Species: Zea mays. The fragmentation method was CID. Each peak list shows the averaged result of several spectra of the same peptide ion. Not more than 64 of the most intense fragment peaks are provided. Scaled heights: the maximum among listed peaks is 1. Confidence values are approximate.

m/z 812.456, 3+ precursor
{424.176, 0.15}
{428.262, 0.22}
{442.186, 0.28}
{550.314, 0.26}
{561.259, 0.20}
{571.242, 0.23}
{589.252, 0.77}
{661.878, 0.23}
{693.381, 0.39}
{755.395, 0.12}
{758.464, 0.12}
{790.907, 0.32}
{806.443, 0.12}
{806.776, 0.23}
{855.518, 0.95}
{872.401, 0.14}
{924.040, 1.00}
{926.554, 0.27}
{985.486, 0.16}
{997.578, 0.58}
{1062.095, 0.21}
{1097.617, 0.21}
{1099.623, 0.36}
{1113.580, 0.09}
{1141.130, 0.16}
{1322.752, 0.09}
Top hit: GPSAEFPSVLKPDIAAPGVSILAAK
Certainty: firm, 98%
Alternative assignments: n/a
Peak annotations:
ion	m/z
b5-H2O	424.176
y9 2+	428.262
b5	442.186
a6	561.259
b6-H2O	571.242
b6	589.252
y14 2+	661.878
b15 2+	755.395
y8	758.464
b16 2+	790.907
prec-H2O 3+	806.443
prec-NH3 3+	806.776
y9	855.518
b9	872.401
y19 2+	924.040
y10	926.554
b10	985.486
y11	997.578
y21 2+	1062.095
y22 2+	1097.617
b11	1113.580
y23 2+	1141.130
y14	1322.752